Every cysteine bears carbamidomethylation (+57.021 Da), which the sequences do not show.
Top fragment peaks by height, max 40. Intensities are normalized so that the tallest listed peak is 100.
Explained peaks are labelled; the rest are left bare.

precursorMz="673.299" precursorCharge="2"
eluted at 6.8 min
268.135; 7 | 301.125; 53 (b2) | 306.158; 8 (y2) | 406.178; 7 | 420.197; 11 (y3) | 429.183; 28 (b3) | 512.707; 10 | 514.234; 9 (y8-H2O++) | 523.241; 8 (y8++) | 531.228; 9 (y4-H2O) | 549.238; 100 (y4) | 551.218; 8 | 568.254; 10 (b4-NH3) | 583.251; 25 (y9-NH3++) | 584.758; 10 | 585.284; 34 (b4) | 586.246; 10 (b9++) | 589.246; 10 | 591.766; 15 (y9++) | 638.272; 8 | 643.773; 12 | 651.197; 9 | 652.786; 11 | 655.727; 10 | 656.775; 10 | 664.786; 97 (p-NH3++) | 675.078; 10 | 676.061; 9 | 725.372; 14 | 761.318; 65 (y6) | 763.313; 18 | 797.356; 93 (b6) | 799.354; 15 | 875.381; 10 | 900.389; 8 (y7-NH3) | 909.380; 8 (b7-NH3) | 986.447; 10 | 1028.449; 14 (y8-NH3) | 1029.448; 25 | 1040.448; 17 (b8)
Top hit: YHQRPDENMR
Match probability: 0.99
Calculated mass: 1344.5993 Da | Matched intensity: 74% | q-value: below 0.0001 | Observed mass: 1344.583 Da | Cleavage: one end was not made by the enzyme | Residues whose order the peaks leave open: P5-D6

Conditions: Peptides were generated by digestion with trypsin. Data acquired on timsTOF Pro.